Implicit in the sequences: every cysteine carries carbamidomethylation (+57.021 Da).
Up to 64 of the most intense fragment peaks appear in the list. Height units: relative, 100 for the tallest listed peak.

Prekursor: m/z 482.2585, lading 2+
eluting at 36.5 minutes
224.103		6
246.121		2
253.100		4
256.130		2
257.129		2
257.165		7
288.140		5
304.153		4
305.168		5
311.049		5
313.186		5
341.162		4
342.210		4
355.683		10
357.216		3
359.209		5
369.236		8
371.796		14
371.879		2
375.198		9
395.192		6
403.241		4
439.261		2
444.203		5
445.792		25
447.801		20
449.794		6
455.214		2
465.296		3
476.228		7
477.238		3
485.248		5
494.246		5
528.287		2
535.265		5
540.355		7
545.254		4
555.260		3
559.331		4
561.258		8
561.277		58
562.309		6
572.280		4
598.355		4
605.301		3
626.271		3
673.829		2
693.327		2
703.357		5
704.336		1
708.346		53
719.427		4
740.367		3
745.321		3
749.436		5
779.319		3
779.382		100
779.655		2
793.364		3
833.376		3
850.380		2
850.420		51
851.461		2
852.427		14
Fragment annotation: y3 +AER = 375.198, y4 +W = 561.277, y5 +F = 708.346, y6 +A = 779.382, y7 +A = 850.420, internal AAFW = 476.228
First choice: LAAFWAER (secure)
Monoisotopic mass: 962.4974 Da
Precursor error: +5.2 ppm
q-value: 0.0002
Source protein: Glutathione S-transferase (CCNA_00260, A0A0H3C456)
Position in protein: 207-214
Measured neutral mass: 962.502 Da

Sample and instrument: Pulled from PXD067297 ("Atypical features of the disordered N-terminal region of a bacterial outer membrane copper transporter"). Taxon: Caulobacter vibrioides NA1000. Peptides were produced with trypsin as the protease. Measured on timsTOF Pro.